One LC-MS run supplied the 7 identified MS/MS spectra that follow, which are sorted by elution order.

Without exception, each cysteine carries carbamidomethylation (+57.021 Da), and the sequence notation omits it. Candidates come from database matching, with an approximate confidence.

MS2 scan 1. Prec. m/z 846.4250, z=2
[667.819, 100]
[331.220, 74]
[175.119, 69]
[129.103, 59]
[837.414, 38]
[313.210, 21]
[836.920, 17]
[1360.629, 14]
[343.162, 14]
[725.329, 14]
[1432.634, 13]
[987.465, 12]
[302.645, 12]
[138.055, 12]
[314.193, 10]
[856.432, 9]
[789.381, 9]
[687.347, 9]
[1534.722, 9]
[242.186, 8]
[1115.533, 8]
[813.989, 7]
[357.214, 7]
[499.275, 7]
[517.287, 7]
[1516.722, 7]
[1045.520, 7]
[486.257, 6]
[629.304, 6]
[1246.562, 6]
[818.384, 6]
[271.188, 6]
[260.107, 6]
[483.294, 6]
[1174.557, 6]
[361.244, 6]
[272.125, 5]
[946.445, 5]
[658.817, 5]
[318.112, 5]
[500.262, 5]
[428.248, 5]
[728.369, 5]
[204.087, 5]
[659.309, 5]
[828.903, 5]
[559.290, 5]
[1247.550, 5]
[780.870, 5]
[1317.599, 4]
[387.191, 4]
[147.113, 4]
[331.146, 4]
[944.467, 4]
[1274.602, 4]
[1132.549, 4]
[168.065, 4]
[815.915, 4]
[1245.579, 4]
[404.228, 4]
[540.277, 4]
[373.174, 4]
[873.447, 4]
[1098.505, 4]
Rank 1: IKDAMQMQVEADRR via the M+1 peak
Estimated confidence: very strong
Lower-ranked matches: n/a
From protein: Stomatin protein 2 (EmuJ_000951400, A0A068YHZ2)
Position in protein: 179-192
Species: Echinococcus multilocularis
Explained peaks: 175.119 is y1 +R, 331.220 is y2 +R, 517.287 is y4 +AD, 873.447 is y7 +QVE, 1132.549 is y9 +QM, 667.819 is y11++ +AM, 725.329 is y12++ +D, 789.381 is y13++ +K, 242.186 is b2 +IK, 357.214 is b3 +D, 428.248 is b4 +A, 559.290 is b5 +M, 687.347 is b6 +Q, 818.384 is b7 +M, 946.445 is b8 +Q, 1045.520 is b9 +V, 1174.557 is b10 +E, 1245.579 is b11 +A, 1360.629 is b12 +D, 1516.722 is b13 +R, 313.210 is y2-H2O, 314.193 is y2-NH3, 499.275 is y4-H2O, 500.262 is y4-NH3, 629.304 is y5-NH3, 728.369 is y6-NH3, 856.432 is y7-NH3, 987.465 is y8-NH3, 1115.533 is y9-NH3, 1246.562 is y10-NH3, 1317.599 is y11-NH3, 658.817 is y11-H2O++, 659.309 is y11-NH3++, 1432.634 is y12-NH3, 780.870 is y13-NH3++, 836.920 is parent-H2O++, 837.414 is parent-NH3++, 260.107 is MQ internal, 318.112 is DAM internal

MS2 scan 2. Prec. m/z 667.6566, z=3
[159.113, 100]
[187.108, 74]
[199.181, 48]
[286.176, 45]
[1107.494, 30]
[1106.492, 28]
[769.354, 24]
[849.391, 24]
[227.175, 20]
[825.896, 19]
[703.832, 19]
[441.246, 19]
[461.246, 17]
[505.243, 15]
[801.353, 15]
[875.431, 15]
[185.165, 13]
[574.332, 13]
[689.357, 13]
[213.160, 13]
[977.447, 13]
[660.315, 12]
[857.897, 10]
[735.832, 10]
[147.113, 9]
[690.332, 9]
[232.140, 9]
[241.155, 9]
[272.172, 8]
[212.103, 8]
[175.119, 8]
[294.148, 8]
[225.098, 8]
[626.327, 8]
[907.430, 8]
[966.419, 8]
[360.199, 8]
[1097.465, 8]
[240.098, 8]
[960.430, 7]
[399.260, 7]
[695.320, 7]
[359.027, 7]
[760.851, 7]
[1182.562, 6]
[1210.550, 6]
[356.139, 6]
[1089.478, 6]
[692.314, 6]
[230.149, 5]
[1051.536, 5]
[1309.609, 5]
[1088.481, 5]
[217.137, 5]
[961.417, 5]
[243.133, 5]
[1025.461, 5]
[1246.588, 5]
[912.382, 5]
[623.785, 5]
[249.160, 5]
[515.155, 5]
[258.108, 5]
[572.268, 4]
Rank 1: SVVLMSHMGRPDGQPNM[Oxidation]K via the M+1 peak
Estimated confidence: very strong
Lower-ranked matches: n/a
From protein: Phosphoglycerate kinase (EmuJ_001043100, A0A068YDR2)
Position in protein: 56-73
Species: Echinococcus multilocularis
Explained peaks: 147.113 is y1 +K, 294.148 is y2 +M[Oxidation], 505.243 is y4 +PN, 623.785 is y11++, 692.314 is y12++ +H, 735.832 is y13++ +S, 801.353 is y14++ +M, 857.897 is y15++ +L, 572.268 is y15+++, 907.430 is y16++ +V, 187.108 is b2 +SV, 286.176 is b3 +V, 399.260 is b4 +L, 230.149 is y2-CH4SO, 441.246 is y4-CH4SO, 626.327 is y6-CH4SO, 1051.536 is y10-CH4SO, 1182.562 is y11-CH4SO, 660.315 is y12-CH4SO++, 703.832 is y13-CH4SO++, 769.354 is y14-CH4SO++, 825.896 is y15-CH4SO++, 875.431 is y16-CH4SO++, 159.113 is a2, 185.165 is VL-CO internal, 212.103 is PN internal, 213.160 is VL internal, 225.098 is SH internal, 356.139 is MSH internal

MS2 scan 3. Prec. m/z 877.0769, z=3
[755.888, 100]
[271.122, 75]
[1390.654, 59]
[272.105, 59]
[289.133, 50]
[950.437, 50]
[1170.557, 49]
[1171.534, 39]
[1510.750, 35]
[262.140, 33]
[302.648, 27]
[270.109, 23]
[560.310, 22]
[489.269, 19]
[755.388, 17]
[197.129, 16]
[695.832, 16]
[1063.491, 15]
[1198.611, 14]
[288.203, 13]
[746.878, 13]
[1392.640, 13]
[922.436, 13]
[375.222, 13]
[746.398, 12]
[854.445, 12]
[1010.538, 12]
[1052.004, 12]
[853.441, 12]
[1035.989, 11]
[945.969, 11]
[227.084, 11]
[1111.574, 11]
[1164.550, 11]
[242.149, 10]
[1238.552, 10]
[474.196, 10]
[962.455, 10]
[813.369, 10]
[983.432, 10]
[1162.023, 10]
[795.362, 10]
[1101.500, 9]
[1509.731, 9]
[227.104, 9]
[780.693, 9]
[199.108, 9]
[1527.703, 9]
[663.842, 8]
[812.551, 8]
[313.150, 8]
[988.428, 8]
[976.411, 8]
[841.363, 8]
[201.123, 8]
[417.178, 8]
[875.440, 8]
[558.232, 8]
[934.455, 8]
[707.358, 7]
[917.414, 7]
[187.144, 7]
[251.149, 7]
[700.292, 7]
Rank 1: CKPGDFGPELHPETGMESVANIDK via the M+1 peak
Estimated confidence: very strong
Lower-ranked matches: n/a
Explained peaks: 262.140 is y2 +DK, 375.222 is y3 +I, 489.269 is y4 +N, 560.310 is y5 +A, 746.398 is y7 +SV, 875.440 is y8 +E, 1063.491 is y10 +GM, 1164.550 is y11 +T, 1390.654 is y13 +PE, 695.832 is y13++, 1527.703 is y14 +H, 962.455 is y18++, 1035.989 is y19++ +F, 1170.557 is y22++ +PGD, 780.693 is y22+++, 289.133 is b2 +CK, 558.232 is b5 +PGD, 988.428 is b9, 1101.500 is b10 +L, 1238.552 is b11 +H, 1162.023 is y22-NH3++, 271.122 is b2-H2O, 272.105 is b2-NH3, 841.363 is b8-H2O, 976.411 is b18-H2O++, 251.149 is LH internal, 270.109 is PGD internal, 417.178 is PGDF internal, 474.196 is PGDFG internal

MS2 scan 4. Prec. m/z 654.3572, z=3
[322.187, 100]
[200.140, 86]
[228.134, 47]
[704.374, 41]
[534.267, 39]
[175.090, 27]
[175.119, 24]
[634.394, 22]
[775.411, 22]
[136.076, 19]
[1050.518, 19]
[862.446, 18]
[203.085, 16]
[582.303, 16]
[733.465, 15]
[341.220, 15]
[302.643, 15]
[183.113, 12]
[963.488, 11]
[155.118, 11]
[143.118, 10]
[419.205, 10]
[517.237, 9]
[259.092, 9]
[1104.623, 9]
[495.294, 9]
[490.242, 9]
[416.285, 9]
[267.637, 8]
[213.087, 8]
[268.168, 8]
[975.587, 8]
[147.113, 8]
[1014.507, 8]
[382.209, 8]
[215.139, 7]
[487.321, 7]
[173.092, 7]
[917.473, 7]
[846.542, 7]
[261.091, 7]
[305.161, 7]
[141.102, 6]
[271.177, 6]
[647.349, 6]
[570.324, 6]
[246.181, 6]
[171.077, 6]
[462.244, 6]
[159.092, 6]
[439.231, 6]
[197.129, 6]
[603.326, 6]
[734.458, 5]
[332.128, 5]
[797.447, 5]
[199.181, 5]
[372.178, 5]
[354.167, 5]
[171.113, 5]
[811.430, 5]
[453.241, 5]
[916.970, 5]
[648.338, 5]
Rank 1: NIITAVGAGISTSAGIPDFR via the M+1 peak
Estimated confidence: very strong
Lower-ranked matches: n/a
From protein: NAD-dependent protein deacetylase (EmuJ_001065100, A0A068YEF4)
Position in protein: 40-59
Species: Echinococcus multilocularis
Explained peaks: 175.119 is y1 +R, 322.187 is y2 +F, 534.267 is y4 +PD, 267.637 is y4++, 647.349 is y5 +I, 704.374 is y6 +G, 775.411 is y7 +A, 862.446 is y8 +S, 963.488 is y9 +T, 1050.518 is y10 +S, 582.303 is y11++ +I, 228.134 is b2 +NI, 341.220 is b3 +I, 797.447 is b9, 305.161 is y2-NH3, 419.205 is y3-H2O, 517.237 is y4-NH3, 495.294 is b5-H2O, 200.140 is a2, 648.338 is parent-NH3+++, 143.118 is AV-CO internal, 171.113 is AV internal, 173.092 is TA internal, 197.129 is IT-H2O internal, 213.087 is PD internal, 215.139 is IT internal, 268.168 is GIP internal

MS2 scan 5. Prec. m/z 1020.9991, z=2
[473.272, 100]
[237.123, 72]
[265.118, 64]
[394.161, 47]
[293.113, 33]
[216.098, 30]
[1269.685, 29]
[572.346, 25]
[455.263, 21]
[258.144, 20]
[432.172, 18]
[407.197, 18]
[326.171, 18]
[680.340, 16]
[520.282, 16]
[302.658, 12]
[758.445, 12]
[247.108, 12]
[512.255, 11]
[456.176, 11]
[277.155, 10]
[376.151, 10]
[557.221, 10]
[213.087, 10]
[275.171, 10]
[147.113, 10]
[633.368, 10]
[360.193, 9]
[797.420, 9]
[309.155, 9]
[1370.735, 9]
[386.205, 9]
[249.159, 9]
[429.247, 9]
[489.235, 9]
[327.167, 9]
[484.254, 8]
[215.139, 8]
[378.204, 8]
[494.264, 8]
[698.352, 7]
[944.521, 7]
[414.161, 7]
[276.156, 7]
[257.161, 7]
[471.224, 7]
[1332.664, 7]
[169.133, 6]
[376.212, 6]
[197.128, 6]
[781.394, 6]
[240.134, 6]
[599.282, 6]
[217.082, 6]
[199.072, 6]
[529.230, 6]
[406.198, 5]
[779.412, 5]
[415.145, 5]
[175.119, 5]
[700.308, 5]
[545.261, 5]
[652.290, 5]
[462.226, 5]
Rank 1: TNTDIYNEDDLLIIMEK via the M+1 peak
Estimated confidence: very strong
Lower-ranked matches: n/a
From protein: NADH ubiquinone oxidoreductase 42 kDa subunit (EmuJ_000345800, A0A068Y1X2)
Position in protein: 281-297
Species: Echinococcus multilocularis
Explained peaks: 147.113 is y1 +K, 276.156 is y2 +E, 407.197 is y3 +M, 520.282 is y4 +I, 633.368 is y5 +I, 1332.664 is y11, 216.098 is b2 +TN, 432.172 is b4 +TD, 545.261 is b5 +I, 258.144 is y2-H2O, 199.072 is b2-NH3, 414.161 is b4-H2O, 415.145 is b4-NH3

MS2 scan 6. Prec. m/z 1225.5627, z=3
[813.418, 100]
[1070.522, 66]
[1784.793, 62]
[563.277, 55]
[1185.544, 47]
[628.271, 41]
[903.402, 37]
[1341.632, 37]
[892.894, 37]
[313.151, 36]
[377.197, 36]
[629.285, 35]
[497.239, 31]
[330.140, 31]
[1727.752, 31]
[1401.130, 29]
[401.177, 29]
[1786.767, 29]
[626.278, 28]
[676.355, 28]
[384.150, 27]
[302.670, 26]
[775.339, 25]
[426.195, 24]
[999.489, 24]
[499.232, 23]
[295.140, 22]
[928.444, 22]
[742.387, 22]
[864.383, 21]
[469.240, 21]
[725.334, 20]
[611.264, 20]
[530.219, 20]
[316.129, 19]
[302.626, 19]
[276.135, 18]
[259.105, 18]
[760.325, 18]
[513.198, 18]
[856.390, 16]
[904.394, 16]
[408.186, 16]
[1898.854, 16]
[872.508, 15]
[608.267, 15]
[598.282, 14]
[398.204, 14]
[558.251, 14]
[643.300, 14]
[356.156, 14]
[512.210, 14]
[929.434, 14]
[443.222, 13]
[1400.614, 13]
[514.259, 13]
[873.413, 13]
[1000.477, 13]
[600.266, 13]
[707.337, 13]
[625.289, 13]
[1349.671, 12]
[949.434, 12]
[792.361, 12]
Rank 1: IAGSNAEVMPSQWEFQIGPCEGVDAADHLWMAR via the M+2 peak
Estimated confidence: strong
Lower-ranked matches: n/a
From protein: Glutamine synthetase (EmuJ_000959900, A0A068YI65)
Position in protein: 192-224
Species: Echinococcus multilocularis
Explained peaks: 377.197 is y3 +MAR, 563.277 is y4 +W, 676.355 is y5 +L, 813.418 is y6 +H, 928.444 is y7 +D, 999.489 is y8 +A, 1070.522 is y9 +A, 1341.632 is y12 +GVD, 1727.752 is y15 +PCE, 864.383 is y15++, 1784.793 is y16 +G, 892.894 is y16++, 949.434 is y17++ +I, 1400.614 is y24++, 443.222 is b5, 514.259 is b6 +A, 643.300 is b7 +E, 742.387 is b8 +V, 873.413 is b9 +M, 1185.544 is b12 +PSQ, 426.195 is b5-NH3, 497.239 is b6-NH3, 625.289 is b7-H2O, 626.278 is b7-NH3, 725.334 is b8-NH3, 856.390 is b9-NH3, 259.105 is GSN internal, 276.135 is FQ internal, 295.140 is PSQ-H2O internal, 313.151 is PSQ internal, 316.129 is WE internal, 330.140 is AGSN internal, 499.232 is PSQW internal, 628.271 is PSQWE internal, 775.339 is PSQWEF internal

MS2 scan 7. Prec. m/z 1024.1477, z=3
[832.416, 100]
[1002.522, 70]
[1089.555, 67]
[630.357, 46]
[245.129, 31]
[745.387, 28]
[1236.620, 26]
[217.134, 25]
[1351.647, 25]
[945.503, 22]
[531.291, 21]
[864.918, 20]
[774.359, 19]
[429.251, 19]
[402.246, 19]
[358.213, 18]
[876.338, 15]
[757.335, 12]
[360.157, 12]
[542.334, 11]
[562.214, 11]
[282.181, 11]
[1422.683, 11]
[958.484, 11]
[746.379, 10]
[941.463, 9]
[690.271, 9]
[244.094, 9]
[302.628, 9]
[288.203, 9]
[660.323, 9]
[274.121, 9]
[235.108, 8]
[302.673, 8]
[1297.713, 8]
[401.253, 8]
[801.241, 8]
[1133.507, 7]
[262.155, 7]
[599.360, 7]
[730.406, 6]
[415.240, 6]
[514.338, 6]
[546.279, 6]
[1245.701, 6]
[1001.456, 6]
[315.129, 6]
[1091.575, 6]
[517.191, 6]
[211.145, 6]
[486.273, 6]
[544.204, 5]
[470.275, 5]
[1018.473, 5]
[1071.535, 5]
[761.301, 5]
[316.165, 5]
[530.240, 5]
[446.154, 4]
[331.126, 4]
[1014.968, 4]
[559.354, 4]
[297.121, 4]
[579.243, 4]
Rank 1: ALPFLGMNNPFDSDQADFSGISDVENLR via the M+1 peak
Estimated confidence: very strong
Lower-ranked matches: n/a
From protein: Estrogen regulated protein EP45 (serpin3Emu, A0A068YBJ6)
Position in protein: 326-353
Species: Echinococcus multilocularis
Explained peaks: 288.203 is y2 +LR, 402.246 is y3 +N, 531.291 is y4 +E, 630.357 is y5 +V, 745.387 is y6 +D, 832.416 is y7 +S, 945.503 is y8 +I, 1002.522 is y9 +G, 1089.555 is y10 +S, 1236.620 is y11 +F, 1351.647 is y12 +D, 1422.683 is y13 +A, 282.181 is b3 +ALP, 429.251 is b4 +F, 542.334 is b5 +L, 599.360 is b6 +G, 958.484 is b9 +MNN, 1071.535 is y10-H2O, 941.463 is b9-NH3, 401.253 is a4, 514.338 is a5, 211.145 is LP internal, 217.134 is PF-CO internal, 235.108 is FS internal, 244.094 is DQ internal, 245.129 is PF internal, 315.129 is DQA internal, 331.126 is SDQ internal, 358.213 is LPF internal, 360.157 is PFD internal, 446.154 is DSDQ internal, 562.214 is PFDSD internal, 690.271 is PFDSDQ internal

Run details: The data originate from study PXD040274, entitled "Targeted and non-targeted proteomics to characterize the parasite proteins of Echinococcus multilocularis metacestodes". Sample source (organism): Echinococcus multilocularis. Recorded for this sample: material: metacestode vesicle tissue; method: nanoLC C18, Q Exactive, data-dependent label-free. Digestion protease: trypsin. Acquired with HCD fragmentation.